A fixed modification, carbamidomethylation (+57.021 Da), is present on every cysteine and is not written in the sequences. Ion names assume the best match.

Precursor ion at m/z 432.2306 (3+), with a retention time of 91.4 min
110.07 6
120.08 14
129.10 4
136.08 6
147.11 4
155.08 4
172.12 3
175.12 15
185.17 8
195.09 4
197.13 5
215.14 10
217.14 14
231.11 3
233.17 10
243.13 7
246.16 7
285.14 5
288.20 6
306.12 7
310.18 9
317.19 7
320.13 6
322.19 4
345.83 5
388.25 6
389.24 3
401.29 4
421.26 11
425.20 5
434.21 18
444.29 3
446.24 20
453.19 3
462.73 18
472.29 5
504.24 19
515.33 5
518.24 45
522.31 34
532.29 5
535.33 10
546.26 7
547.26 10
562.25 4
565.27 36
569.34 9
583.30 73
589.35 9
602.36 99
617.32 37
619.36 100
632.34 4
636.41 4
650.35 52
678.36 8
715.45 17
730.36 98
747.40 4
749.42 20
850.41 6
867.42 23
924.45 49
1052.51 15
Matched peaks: 617.32 = y5, 565.27 = b5, 504.24 = y4, 175.12 = y1, 547.26 = b5-H2O, 678.36 = b6, 246.16 = y2, 110.07 = immonium H, 322.19 = b3
Rank 1: HAIQDILEEAR
Chance of being right: 0.90
Formula: C55H91N17O19 | Precursor error: +1.7 ppm | Matched intensity: 13% | Cleavages seen: 6 of 10 | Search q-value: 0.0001 | Protein's organism: Toxoplasma gondii

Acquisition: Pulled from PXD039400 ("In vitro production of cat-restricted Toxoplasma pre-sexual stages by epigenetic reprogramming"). The study covers Homo sapiens and Toxoplasma gondii RH. Recorded for this sample: strain: RH AP2XII-1 mAID / AP2XI-2 mAID; material: infected human foreskin fibroblast cells; genotype: AP2XII-1 and AP2XI-2 conditional double knockdown (auxin-inducible degron); treatment: indole-3-acetic acid (AP2 depletion); time: 48 h; medium: DMEM with 10% fetal bovine serum. Digestion enzyme: trypsin. The instrument was Q Exactive HF.